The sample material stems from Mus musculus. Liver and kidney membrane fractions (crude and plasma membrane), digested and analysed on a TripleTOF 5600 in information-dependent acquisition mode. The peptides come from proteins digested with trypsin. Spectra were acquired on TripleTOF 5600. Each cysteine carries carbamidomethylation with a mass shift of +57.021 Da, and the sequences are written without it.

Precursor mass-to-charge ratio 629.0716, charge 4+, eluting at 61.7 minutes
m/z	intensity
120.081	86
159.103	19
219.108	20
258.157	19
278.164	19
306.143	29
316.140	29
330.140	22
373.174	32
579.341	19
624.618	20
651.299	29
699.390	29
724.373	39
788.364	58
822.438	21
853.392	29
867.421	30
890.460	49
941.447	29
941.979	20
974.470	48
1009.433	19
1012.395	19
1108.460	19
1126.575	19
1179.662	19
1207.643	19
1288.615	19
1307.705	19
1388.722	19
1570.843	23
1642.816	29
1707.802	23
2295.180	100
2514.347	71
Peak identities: 651.299 = y6 | 788.364 = y7 | 1288.615 = y11 | 1642.816 = y15 | 890.460 = y16^2 | 2295.180 = y21 | 219.108 = b2 | 306.143 = b3 | 1126.575 = b11 | 373.174 = y3-NH3 | 1207.643 = b12-H2O | 120.081 = immonium F
Candidate: FASLDVTHAALVNSLWHFGGNEK
Certainty: good, 90%
Modified residues: none
Formula: C115H169N31O33
Mass error: +2.9 ppm
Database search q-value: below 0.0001
Source protein: Glycine N-acyltransferase-like protein Keg1 (Keg1, Q9DCY0)
Species: Mus musculus